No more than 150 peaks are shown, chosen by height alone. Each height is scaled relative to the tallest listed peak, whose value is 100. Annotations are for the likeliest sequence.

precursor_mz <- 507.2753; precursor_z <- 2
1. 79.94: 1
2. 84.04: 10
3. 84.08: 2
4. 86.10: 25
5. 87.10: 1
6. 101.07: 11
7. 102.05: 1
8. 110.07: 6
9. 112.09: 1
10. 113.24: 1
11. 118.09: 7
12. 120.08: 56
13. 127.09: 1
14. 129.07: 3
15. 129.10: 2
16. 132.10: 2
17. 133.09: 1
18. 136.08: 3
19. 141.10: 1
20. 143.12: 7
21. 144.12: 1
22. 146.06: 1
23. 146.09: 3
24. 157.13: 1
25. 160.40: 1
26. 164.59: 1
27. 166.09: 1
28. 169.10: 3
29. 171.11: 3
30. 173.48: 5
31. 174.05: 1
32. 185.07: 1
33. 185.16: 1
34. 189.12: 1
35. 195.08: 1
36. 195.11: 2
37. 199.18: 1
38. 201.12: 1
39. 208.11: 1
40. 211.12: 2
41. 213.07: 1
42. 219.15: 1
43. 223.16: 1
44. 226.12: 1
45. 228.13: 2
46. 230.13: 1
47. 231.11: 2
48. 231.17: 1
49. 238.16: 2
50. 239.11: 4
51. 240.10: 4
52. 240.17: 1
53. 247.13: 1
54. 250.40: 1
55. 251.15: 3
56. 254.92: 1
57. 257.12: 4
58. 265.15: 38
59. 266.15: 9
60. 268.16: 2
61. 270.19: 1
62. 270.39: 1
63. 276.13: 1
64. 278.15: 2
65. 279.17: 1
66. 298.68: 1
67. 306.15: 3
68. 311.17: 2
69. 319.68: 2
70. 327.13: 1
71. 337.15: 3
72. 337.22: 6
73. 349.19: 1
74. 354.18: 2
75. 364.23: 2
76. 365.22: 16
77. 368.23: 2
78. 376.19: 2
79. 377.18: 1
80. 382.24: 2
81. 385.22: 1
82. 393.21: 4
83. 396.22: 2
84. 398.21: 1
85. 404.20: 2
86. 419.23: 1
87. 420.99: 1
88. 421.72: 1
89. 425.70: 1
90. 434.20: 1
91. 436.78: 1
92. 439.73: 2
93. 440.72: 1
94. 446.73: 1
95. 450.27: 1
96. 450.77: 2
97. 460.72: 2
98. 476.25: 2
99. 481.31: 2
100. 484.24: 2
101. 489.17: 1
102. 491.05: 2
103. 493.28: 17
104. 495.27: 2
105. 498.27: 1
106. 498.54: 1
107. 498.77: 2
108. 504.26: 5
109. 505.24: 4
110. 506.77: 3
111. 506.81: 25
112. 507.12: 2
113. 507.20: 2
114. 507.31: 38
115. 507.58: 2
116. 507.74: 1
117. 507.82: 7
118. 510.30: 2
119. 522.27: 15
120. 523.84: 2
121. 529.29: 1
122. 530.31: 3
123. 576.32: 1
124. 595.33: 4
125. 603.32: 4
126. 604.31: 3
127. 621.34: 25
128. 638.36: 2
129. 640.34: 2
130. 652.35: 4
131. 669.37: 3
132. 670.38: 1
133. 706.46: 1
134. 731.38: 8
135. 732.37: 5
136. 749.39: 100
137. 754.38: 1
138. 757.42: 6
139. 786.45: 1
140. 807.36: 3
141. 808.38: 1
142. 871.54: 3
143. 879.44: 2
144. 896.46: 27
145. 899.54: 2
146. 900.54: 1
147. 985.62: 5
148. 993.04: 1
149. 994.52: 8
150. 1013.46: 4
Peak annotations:
y1 +V 118.09
y2 +F 265.15
y3 +Q 393.21
y7 757.42
b2 +QQ 257.12
b3 +P 354.18
b5 +PA 522.27
b6 +V 621.34
b7 +Q 749.39
b8 +F 896.46
y3-NH3 376.19
b2-H2O 239.11
b2-NH3 240.10
b3-NH3 337.15
b4-NH3 434.20
b5-H2O 504.26
b5-NH3 505.24
b6-H2O 603.32
b6-NH3 604.31
b7-H2O 731.38
b7-NH3 732.37
b8-NH3 879.44
a1 101.07
precursor-H2O++ 498.27
precursor-NH3++ 498.77
int PA-CO 141.10
int AV-CO 143.12
int PA 169.10
int AV 171.11
int PP 195.11
int QP 226.12
int VQ 228.13
int PPA 266.15
int PAV 268.16
int QF 276.13
int PPAV 365.22
int PAVQ 396.22
int PPAVQ 493.28
int PPAVQF 640.34
imm(Q-NH3) 84.04
imm(F) 120.08
int AV-CO isotope 144.12
Top candidate: QQPPAVQFV, near certain, 99%
Calculated monoisotopic mass: 1012.5342 Da
Intensity explained: 60%
Bond coverage: 6 of 8
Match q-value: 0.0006
Protein's organism: Homo sapiens

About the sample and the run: The sample material stems from Homo sapiens. Experimental condition: run type: fraction series; strain: SK-N-MC expressing HLA-A*02:01; material: cells; health: Ewing sarcoma; treatment: untreated; extract: HLA class I peptides (bb7.2 immunoprecipitation); fraction: 10. Enzyme: none (no digestion step). The spectra were recorded on Orbitrap Fusion.